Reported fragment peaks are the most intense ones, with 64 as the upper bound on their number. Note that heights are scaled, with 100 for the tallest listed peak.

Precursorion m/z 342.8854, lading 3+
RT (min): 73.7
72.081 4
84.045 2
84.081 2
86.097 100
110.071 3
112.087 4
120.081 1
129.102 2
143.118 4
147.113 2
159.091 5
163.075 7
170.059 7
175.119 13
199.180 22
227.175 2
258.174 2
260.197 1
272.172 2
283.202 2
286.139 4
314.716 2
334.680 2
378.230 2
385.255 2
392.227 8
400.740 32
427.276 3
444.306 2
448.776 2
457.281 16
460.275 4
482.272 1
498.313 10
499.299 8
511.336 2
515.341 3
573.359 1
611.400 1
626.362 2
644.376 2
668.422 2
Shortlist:
#1 LGDLALLRR, probability 0.65
#2 LGDLLALRR, probability 0.30
The peaks leave doubt about the order of one residue pair.
Measured neutral mass: 1025.634 Da
Fragment matches (first sequence): immonium L/I (86.097) | immonium R-NH3 (112.087) | a2 (143.118) | y1 (175.119) | int LL-CO (199.180) | int LL (227.175) | b3 (286.139) | y5++ (314.716) | y3-NH3 (427.276) | y3 (444.306) | y8++ (457.281) | y5-NH3 (611.400)

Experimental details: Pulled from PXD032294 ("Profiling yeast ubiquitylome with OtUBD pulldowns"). Source species: Saccharomyces cerevisiae. Sample details: material: whole cell lysate, affinity pulldown eluate; medium: YPD; time: mid-exponential phase. Digestion: trypsin. The mass spectrometer was Q Exactive.